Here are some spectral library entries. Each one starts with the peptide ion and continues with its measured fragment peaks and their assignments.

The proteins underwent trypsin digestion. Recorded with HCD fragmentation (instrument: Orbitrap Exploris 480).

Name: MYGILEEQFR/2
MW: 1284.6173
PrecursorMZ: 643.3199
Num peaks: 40
104.053 24 imm(M)
110.072 5
120.081 12 imm(F)
129.103 16
136.076 16 imm(Y)
143.119 11
157.099 4
169.136 4
175.120 14 y1
197.129 4
222.096 19
233.134 15
267.118 79 a2
295.112 22 b2
334.178 8 internal YGI
352.135 45 b3
437.226 14 a4
450.250 7 y3
465.222 5 b4
557.308 5
579.295 22 y4
615.856 7
672.393 7
672.886 4
708.334 44 y5
709.327 9
727.382 8
821.420 89 y6
840.465 5
844.437 6
915.477 4
916.485 7 y7-H2O
931.476 4
934.507 11 y7
991.526 100 y8
1025.543 7
1028.529 5
1072.566 4
1154.592 22 y9
1213.641 4
Reliability: 0.99

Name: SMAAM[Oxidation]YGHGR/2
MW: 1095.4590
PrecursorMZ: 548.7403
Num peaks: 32
110.072 36 imm(H)
129.103 35
143.082 74 internal AA
147.114 17
175.120 38 y1
191.085 68 a2
219.081 88 b2
247.126 20
290.119 58 b3
368.667 38 y6^2+
404.186 35 y7^2+
412.231 17
426.222 100 y4
439.706 65 y8^2+
443.537 14
462.265 26
505.219 22 y9^2+
516.742 24 parent-CH4SO^2+
517.242 27 parent-CH4SO^2+ isotope
539.803 25
540.266 22
589.282 83 y5
672.328 42 y6-CH4SO
714.377 35
736.319 65 y6
737.311 20
743.364 52 y7-CH4SO
807.371 46 y7
808.354 17
814.403 78 y8-CH4SO
878.396 78 y8
1108.680 18
Reliability: 0.99